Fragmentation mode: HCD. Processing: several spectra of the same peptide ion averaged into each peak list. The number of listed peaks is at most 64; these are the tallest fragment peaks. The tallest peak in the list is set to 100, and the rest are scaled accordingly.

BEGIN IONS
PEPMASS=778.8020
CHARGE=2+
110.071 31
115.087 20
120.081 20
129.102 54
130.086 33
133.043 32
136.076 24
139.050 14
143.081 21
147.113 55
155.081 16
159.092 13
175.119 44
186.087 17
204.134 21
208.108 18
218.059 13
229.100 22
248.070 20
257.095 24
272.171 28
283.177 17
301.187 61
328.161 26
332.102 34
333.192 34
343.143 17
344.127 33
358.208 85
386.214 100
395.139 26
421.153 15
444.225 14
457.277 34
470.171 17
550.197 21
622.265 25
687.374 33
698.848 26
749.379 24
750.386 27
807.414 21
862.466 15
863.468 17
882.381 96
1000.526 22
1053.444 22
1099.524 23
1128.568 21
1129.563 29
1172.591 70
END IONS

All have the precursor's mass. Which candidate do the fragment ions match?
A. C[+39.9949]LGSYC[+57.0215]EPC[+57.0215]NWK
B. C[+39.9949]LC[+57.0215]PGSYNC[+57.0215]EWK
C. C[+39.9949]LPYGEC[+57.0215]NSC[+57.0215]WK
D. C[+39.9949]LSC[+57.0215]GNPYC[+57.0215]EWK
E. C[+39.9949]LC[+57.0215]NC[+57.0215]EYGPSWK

C[+39.9949]LSC[+57.0215]GNPYC[+57.0215]EWK, choice D.

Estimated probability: 0.99
Peaks accounted for:
y1+ +K 147.113
y2+ +W 333.192
y4+ +C[+57.0215]E 622.265
y6+ +PY 882.381
y8+ +GN 1053.444
b2+ +C[+39.9949]L 257.095
b3+ +S 344.127
y1-H2O+ 129.102
y1-NH3+ 130.086
y3-H2O+ 444.225
a2+ 229.100
int(C[+57.0215]GN) 332.102
int(PYC[+57.0215]) 421.153
int(PYC[+57.0215]E) 550.197
Imm-C(cam) 133.043
Imm-Y 136.076
Imm-W 159.092